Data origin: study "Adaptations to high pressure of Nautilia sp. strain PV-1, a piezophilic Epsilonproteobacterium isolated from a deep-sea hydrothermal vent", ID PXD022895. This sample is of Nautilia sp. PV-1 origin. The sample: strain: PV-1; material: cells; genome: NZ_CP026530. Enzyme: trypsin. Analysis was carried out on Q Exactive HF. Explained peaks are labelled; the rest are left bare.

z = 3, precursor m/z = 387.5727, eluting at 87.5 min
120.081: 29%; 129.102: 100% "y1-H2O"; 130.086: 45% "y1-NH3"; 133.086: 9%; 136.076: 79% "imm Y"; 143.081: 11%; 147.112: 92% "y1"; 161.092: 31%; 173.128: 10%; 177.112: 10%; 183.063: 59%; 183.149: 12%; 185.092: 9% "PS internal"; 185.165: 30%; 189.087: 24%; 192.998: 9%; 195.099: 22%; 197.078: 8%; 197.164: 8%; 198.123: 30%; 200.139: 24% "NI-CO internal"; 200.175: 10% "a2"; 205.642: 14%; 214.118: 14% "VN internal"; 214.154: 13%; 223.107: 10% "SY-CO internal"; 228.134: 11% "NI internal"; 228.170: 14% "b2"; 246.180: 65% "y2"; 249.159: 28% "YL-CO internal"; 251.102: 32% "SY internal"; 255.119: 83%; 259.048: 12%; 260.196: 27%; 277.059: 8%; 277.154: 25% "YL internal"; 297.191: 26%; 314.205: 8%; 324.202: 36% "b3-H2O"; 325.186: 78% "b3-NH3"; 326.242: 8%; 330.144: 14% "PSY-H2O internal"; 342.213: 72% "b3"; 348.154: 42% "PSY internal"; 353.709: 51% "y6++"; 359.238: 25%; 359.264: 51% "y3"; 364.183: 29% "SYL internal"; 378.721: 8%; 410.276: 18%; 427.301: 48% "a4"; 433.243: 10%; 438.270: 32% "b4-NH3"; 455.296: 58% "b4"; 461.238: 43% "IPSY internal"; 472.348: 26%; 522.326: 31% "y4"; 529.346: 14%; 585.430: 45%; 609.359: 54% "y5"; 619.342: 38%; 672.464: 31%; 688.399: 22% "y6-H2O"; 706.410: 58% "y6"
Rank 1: KVNIPSYLVK 0.99
Modifications: none | Monoisotopic mass: 1159.6965 Da | Error: -0.2 ppm | Matched intensity: 64% | Cleavages seen: 8 of 9 | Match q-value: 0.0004 | Protein match: Small ribosomal subunit protein uS4 (rpsD, B9L6T8)